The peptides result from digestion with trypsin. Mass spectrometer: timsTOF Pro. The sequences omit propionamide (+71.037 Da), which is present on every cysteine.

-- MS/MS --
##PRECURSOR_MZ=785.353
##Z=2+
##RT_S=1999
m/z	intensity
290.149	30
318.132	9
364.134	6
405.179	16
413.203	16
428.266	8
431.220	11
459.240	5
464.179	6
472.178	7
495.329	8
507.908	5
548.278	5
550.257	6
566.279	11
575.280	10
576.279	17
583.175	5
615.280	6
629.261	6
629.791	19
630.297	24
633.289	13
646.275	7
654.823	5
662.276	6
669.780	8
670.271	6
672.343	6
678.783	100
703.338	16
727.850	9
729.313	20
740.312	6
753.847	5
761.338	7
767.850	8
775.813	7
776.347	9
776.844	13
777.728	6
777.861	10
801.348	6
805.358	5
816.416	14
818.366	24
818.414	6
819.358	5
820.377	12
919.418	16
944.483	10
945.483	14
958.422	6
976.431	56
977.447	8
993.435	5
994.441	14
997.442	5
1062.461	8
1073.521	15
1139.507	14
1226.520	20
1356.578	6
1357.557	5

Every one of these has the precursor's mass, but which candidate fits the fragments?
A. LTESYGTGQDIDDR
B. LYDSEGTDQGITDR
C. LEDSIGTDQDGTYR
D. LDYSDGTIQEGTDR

(A)
Matched fragment ions of the b and y series: 10 for A, 1 for B, 0 for C and 3 for D.

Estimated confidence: 99%
Peak identities: y2 = 290.149 | y3 = 405.179 | y5 = 633.289 | y6 = 761.338 | y7 = 818.366 | y8 = 919.418 | y9 = 976.431 | y10 = 1139.507 | y11 = 1226.520 | b4 = 431.220 | y5-H2O = 615.280 | y7-NH3 = 801.348 | y9-H2O = 958.422 | y12-NH3++ = 669.780 | b4-H2O = 413.203 | b5-H2O = 576.279 | precursor-H2O++ = 776.347 | precursor-NH3++ = 776.844 | int. TES = 318.132